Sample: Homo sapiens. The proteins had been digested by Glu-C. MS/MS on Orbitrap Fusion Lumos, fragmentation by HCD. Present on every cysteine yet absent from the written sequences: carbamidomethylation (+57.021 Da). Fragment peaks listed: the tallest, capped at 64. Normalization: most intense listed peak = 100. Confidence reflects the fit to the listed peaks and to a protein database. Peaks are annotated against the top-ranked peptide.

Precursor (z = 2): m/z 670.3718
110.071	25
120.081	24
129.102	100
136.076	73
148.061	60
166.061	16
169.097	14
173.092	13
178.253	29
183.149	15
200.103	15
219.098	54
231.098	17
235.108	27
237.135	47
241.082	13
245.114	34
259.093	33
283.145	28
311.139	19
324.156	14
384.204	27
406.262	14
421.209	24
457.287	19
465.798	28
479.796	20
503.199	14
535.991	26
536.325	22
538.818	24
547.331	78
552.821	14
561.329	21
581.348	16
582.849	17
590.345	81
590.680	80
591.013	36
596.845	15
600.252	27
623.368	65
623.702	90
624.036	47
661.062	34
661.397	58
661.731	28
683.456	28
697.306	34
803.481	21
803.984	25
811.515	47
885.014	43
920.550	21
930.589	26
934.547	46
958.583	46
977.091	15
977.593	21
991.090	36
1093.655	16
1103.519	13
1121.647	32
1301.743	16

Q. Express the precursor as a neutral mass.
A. Neutral mass = 2 × (m/z − 1.00728) = 1338.729 Da.

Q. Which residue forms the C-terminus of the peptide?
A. It is glutamate (E).

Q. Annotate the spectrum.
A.
imm Y 136.076
y1 148.061
y2 219.098
b7 811.515
b8 958.583
b9 1121.647
b6 683.456
a8 930.589
imm F 120.081
b9^2+ 561.329
b8^2+ 479.796
b4 457.287
a9 1093.655
b10^2+ 596.845
b7^2+ 406.262
b2 173.092

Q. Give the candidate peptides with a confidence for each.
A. ATKRLLQFYAE
Est. probability: 99%